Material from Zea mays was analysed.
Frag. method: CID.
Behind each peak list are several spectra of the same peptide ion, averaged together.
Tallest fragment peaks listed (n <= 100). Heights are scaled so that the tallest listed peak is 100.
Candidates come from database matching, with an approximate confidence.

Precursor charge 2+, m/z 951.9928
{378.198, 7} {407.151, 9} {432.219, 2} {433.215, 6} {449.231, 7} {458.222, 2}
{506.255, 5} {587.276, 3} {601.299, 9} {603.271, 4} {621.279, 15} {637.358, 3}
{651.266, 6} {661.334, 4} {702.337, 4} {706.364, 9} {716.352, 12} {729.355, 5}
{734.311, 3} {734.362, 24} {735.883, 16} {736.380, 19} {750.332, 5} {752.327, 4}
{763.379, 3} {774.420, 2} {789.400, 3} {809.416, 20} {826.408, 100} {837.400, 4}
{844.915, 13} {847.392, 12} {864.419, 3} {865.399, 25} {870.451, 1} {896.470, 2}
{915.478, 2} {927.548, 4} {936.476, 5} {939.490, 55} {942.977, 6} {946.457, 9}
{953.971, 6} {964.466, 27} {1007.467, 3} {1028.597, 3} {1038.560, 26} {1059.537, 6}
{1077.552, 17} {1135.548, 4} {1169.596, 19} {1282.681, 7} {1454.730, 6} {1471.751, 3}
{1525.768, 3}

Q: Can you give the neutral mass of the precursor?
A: 1901.971 Da = 2 × (m/z − 1.00728).

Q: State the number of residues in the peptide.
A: 17 amino acid residues.

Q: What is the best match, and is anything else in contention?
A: TLYAGDLMVLPQGQLHF 0.99

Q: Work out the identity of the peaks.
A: y5 (601.30) | y6 (729.36) | y7 (826.41) | y8 (939.49) | y9 (1038.56) | y10 (1169.60) | y11 (1282.68) | y13 (1454.73) | y14 (1525.77) | y14^2+ (763.38) | y15^2+ (844.92) | b3 (378.20) | b4 (449.23) | b5 (506.26) | b6 (621.28) | b7 (734.36) | b8 (865.40) | b9 (964.47) | b10 (1077.55) | b6-18 (603.27) | b7-18 (716.35) | b8-18 (847.39) | b9-18 (946.46) | b10-18 (1059.54) | a7 (706.36) | a8 (837.40) | a9 (936.48) | precursor-18^2+ (942.98) | YAGD internal (407.15) | PQGQLH internal (661.33)

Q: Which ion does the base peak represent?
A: The peak at m/z 826.408 belongs to y7, i.e. the last 7 residues (PQGQLHF), charge 1+.

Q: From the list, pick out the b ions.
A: b3, b4, b5, b6, b7, b8, b9 and b10.

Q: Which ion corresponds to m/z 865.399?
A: Assignment for m/z 865.399: b8, i.e. the first 8 residues (TLYAGDLM), charge 1+.